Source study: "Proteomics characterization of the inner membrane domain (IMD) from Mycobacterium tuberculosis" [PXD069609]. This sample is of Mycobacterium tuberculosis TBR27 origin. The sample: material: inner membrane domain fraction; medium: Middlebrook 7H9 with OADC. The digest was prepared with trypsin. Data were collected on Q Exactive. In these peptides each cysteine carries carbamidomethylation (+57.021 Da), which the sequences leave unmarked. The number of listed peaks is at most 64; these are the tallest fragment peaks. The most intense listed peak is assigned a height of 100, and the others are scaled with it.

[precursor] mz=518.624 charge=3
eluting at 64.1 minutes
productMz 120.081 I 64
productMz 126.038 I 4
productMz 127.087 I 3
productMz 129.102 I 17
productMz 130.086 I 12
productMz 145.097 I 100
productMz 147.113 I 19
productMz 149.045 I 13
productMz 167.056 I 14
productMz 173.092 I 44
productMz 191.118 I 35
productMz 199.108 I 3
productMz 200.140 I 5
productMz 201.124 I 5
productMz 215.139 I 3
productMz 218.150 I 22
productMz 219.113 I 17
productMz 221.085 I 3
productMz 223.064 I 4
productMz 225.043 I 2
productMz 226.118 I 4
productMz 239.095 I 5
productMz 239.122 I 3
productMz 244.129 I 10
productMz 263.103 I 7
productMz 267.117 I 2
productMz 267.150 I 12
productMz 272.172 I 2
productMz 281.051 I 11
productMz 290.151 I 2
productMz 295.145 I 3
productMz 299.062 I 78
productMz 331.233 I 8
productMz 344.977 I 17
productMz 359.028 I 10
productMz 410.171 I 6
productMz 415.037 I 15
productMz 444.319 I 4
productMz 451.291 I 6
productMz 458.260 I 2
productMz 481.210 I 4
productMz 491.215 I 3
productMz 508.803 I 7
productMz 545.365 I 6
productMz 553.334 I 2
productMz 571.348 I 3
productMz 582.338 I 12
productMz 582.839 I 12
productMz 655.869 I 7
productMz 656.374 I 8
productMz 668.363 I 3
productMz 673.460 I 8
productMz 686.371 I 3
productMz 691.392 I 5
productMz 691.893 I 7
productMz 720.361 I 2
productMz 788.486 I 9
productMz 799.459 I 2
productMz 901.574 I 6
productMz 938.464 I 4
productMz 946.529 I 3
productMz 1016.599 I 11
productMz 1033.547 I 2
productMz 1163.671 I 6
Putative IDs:
#1 TAAFFDLDKTIIAK, probability 0.99
PTMs: none | Formula: C73H116N16O21 | Monoisotopic mass: 1552.8501 Da | Bond coverage: 12 of 13 | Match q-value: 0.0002 | Source protein: Probable phosphatase Rv3661 (Rv3661, P9WGJ1) | Location: 26-39 | Measured neutral mass: 1552.850 Da | Residues the ladder does not order: T1-A2
Fragment annotation: a2 at 145.097 | imm F at 120.081 | b2 at 173.092 | int. AF-CO at 191.118 | y2 at 218.150 | y1 at 147.113 | y1-H2O at 129.102 | int. AF at 219.113 | int. FF-CO at 267.150 | y1-NH3 at 130.086 | y10²⁺ iso1 at 582.839 | y10²⁺ at 582.338 | y9 at 1016.599 | b3 at 244.129 | y7 at 788.486 | y11²⁺ iso1 at 656.374 | y3 at 331.233 | y6 at 673.460 | y12²⁺ iso1 at 691.893 | y11²⁺ at 655.869 | int. FD at 263.103 | y9²⁺ at 508.803 | int. FFD at 410.171 | y8 at 901.574 | y10 at 1163.671 | y5 at 545.365 | y8²⁺ at 451.291 | y12²⁺ at 691.392 | y2-NH3 at 201.124 | y2-H2O at 200.140 | b3-H2O at 226.118 | int. AFFD at 481.210 | y4 at 444.319 | int. FDLD at 491.215 | int. FF at 295.145 | int. TI at 215.139 | int. LDKT at 458.260 | int. AAF at 290.151